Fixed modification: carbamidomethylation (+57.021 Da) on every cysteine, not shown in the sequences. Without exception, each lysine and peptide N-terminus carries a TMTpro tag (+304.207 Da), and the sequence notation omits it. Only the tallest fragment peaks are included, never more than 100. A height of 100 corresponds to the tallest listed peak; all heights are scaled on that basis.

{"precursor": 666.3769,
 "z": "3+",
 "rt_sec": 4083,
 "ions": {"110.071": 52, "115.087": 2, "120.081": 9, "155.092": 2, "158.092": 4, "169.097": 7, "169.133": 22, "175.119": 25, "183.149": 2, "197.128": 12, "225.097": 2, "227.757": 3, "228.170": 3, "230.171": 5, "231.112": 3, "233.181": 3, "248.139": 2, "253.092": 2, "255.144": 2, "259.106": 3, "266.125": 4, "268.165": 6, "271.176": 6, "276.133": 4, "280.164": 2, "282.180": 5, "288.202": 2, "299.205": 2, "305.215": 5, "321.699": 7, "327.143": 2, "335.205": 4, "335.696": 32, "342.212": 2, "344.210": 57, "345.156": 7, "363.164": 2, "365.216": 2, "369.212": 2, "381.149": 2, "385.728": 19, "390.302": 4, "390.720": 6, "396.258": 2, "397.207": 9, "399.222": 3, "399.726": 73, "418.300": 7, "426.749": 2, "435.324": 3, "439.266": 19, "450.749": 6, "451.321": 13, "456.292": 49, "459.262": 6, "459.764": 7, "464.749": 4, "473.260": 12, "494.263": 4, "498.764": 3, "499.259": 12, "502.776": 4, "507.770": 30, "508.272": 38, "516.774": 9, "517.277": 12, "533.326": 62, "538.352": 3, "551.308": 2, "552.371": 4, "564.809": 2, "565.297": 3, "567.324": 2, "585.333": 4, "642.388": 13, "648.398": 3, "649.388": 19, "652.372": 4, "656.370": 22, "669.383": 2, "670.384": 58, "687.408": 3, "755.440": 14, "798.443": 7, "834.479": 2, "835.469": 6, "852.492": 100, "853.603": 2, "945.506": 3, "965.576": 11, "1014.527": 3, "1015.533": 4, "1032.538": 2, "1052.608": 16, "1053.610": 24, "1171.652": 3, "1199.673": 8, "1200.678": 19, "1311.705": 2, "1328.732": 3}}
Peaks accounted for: immonium H at 110.071, immonium F at 120.081, y1-NH3 at 158.092, internal-PA at 169.097, internal-PV-CO at 169.133, y1 at 175.119, internal-PV at 197.128, internal-DH-CO at 225.097, internal-QF-CO at 248.139, internal-DH at 253.092, internal-HQ at 266.125, internal-PVA at 268.165, y2-NH3 at 271.176, internal-QF at 276.133, internal-PAL at 282.180, y2 at 288.202, intact tag at 305.215, b3^2 at 335.696, y3-NH3 at 342.212, internal-QFS-H2O at 345.156, internal-QFS at 363.164, internal-DHQ at 381.149, a1 at 390.302, b4-H2O^2 at 390.720, internal-PVAE at 397.207, b4^2 at 399.726, b1 at 418.300, y8^2 at 426.749, y4-NH3 at 439.266, y4 at 456.292, b5-NH3^2 at 464.749, b5^2 at 473.260, internal-PVAEP at 494.263, b6-H2O^2 at 507.770, b6^2 at 516.774, b2 at 533.326, b7-NH3^2 at 564.809, internal-PVAEPA at 565.297, y5-H2O at 567.324, y5 at 585.333, a3 at 642.388, b3-H2O at 652.372, y6 at 656.370, b3 at 670.384, y7 at 755.440, b4 at 798.443, y8-H2O at 834.479, y8-NH3 at 835.469, y8 at 852.492, b5 at 945.506, y9 at 965.576, b6-H2O at 1014.527, b6-H2O iso1 at 1015.533, b6 at 1032.538, y10 at 1052.608, y11 at 1199.673
Call: LDHQFSLPVAEPALR
Confidence: very strong
Also possible: n/a
PTMs: only the fixed ones | Chemical formula: C85[13C]7H146N22[15N]2O25 | Mass error: +1.1 ppm | Share of listed intensity explained: 71% | Cleavages seen: 13 of 14 | From protein: Histone deacetylase 4 (HDAC4, P56524) | Location: 53-67 | Taxon: Homo sapiens | Neutral mass: 1996.109 Da | Order not shown by the fragments: P12-A13

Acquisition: Sample origin: Homo sapiens. The sample was digested using trypsin. Tandem mass spectra were obtained by HCD.